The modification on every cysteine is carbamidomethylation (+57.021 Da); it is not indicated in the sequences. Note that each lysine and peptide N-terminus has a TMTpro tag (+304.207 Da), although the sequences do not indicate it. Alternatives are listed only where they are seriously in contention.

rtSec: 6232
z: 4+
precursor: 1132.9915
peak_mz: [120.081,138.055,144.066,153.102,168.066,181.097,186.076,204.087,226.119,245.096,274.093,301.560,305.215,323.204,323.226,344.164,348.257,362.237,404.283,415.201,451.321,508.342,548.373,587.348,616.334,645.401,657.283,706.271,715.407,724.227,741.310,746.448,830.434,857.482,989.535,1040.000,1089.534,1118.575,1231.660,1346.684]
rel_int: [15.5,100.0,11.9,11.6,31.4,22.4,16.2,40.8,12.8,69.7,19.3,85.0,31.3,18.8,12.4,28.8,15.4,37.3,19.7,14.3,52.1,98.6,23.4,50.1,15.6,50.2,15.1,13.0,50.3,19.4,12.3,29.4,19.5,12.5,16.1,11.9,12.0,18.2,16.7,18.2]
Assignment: GPQQDS(+79.97)DS(+79.97)DDGEALGGNPM(+15.99)VAGFQDDVDIEDQTHGK [very likely, 90%]
PTMs: phosphorylation on S6, phosphorylation on S8 and oxidation on M19
Theoretical neutral mass: 4527.9184 Da
Error: +4.1 ppm
Matched intensity: 60%
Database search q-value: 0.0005
Protein match: Rab-like protein 6 (Rabl6, Q5U3K5)
Position in protein: 431-466
Neutral mass: 4527.937 Da
Residues whose order the peaks leave open: P2-Q3, S6-M19, A21-V27, D31-Q32
Peak labels: 120.081 Imm-F; 226.119 internal PQ; 245.096 internal PM(+15.99); 305.215 whole tag; 323.204 y3++; 344.164 internal PM(+15.99)V; 362.237 b1+; 415.201 internal PM(+15.99)VA; 451.321 y1+; 508.342 y2+; 587.348 b3+; 616.334 y8++; 645.401 y3+; 715.407 b4+; 746.448 y4+; 830.434 b5+; 857.482 y5-NH3+; 989.535 y6+; 1040.000 y16++; 1089.534 y17++; 1118.575 y7+; 1231.660 y8+; 1346.684 y9+

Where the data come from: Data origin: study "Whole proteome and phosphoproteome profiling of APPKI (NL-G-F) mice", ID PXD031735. The material is from Mus musculus. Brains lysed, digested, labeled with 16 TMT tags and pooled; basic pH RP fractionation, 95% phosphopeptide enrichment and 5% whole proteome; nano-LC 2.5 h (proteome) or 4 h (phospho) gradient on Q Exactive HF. Recorded for this sample: material: brain. Cleaved with trypsin. Setup: Q Exactive HF, HCD.